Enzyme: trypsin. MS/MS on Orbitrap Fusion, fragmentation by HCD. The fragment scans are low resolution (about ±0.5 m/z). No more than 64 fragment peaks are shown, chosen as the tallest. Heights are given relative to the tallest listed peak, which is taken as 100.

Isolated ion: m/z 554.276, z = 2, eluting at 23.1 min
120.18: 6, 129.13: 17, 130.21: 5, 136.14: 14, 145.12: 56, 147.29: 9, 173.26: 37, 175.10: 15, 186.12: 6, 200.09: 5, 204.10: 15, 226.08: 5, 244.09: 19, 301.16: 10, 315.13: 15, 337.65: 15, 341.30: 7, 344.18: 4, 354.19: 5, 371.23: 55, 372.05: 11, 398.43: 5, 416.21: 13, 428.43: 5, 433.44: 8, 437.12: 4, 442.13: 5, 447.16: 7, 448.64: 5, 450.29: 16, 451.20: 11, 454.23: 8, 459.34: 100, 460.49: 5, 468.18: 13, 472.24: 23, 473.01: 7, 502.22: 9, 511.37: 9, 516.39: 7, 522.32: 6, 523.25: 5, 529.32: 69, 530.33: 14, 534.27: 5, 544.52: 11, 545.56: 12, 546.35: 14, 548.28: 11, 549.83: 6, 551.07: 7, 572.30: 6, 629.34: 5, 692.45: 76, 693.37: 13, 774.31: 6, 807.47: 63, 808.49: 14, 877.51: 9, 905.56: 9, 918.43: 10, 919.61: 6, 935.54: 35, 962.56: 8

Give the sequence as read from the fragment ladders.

The precursor at m/z 554.276, charge 2+, has a neutral mass of 1106.537 Da.

Beginning at water plus a proton (19.018), read the y ions from the C-terminus:
y1 175.10: +156.08 = R
y3 371.23: +196.13 = a gap consistent with P + V
y4 472.24: +101.01 = T
y5 529.32: +57.08 = G
y6 692.45: +163.13 = Y
y7 807.47: +115.02 = D
y8 935.54: +128.07 = K/Q
Difference between MH+ and the last y ion: 172.00 = a gap consistent with A + T, or D + G

b ladder as read from the N-terminus, with a proton (1.007) as the base:
b2 173.26: +172.25 = a gap consistent with A + T, or D + G
b3 301.16: +127.90 = K/Q
b4 416.21: +115.05 = D

Together the steps give <172.25>(K/Q)DYGT<196.13>R, with each open stretch written as its mass.

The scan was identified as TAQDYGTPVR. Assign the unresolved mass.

172.25 Da is TA, whose residues add up to 172.085.
196.13 Da is PV, whose residues add up to 196.121.
Its calculated mass is 1106.536 Da, and the precursor gives 1106.537.

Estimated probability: 99%
Peak labels: y1 175.10, y3 371.23, y4 472.24, y5 529.32, y6 692.45, y7 807.47, y8 935.54, y8²⁺ 468.18, b2 173.26, b3 301.16, b4 416.21, y3-NH3 354.19, y4-H2O 454.23, y5-H2O 511.37, y8-NH3 918.43, y8-H2O²⁺ 459.34, a2 145.12, prec-H2O²⁺ 545.56, imm(Y) 136.14, y3 isotope 372.05, y5 isotope 530.33, y6 isotope 693.37, y7 isotope 808.49, y8-NH3 isotope 919.61